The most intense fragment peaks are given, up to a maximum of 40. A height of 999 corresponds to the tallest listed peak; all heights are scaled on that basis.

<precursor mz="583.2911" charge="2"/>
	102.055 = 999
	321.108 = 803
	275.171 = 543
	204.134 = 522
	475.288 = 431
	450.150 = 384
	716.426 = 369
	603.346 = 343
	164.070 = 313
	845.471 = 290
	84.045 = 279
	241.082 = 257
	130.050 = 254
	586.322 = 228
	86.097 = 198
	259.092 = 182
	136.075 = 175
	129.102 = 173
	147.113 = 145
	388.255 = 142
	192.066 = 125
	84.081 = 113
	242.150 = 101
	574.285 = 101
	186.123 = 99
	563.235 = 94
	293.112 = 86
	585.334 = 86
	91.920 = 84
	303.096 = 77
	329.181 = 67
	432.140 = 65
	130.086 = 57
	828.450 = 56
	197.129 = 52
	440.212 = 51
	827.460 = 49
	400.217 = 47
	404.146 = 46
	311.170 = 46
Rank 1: (fo)-YEELQSLAGK [0.85]
Modified residues: formylation on the N-terminus; Formula: C51H80N12O19; Precursor mass error: +1.2 ppm; Cleavages seen: 9 of 9; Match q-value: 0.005; Neutral mass: 1164.568 Da; Stretches of unproven order: none
Marked peaks:
	102.055 = 999 "E immonium"
	321.108 = 803 "b2"
	275.171 = 543 "y3"
	204.134 = 522 "y2"
	475.288 = 431 "y5"
	450.150 = 384 "b3"
	716.426 = 369 "y7"
	603.346 = 343 "y6"
	164.070 = 313 "a1"
	845.471 = 290 "y8"
	84.045 = 279 "E-18 immonium"
	241.082 = 257 "internal EE-18"
	130.050 = 254 "?"
	586.322 = 228 "y6-17"
	86.097 = 198 "L/I immonium"
	259.092 = 182 "internal EE"
	136.075 = 175 "Y immonium"
	129.102 = 173 "y1-18"
	147.113 = 145 "y1"
	388.255 = 142 "y4"
	192.066 = 125 "b1"
	84.081 = 113 "K-17 immonium"
	242.150 = 101 "internal LQ"
	574.285 = 101 "precursor-18^2"
	186.123 = 99 "y2-18"
	563.235 = 94 "b4"
	293.112 = 86 "a2"
	585.334 = 86 "y6-18"
	91.920 = 84 "?"
	303.096 = 77 "b2-18"
	329.181 = 67 "internal LQS"
	432.140 = 65 "b3-18"
	130.086 = 57 "y1-17"
	828.450 = 56 "y8-17"
	197.129 = 52 "?"
	440.212 = 51 "?"
	827.460 = 49 "y8-18"
	400.217 = 47 "internal QSLA"
	404.146 = 46 "?"
	311.170 = 46 "internal LQS-18"

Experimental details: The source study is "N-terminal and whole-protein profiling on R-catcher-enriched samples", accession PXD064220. Organism(s): Homo sapiens. Conditions of this sample: material: cell line lysate, R-catcher-enriched proteins; treatment: R-catcher pull-down (N-terminal arginylation binder); extract: whole-protein tryptic digest, high-pH RPLC fractionated; fraction: high-pH fraction 08. The peptides result from digestion with trypsin. Run on Q Exactive, fragmented with HCD.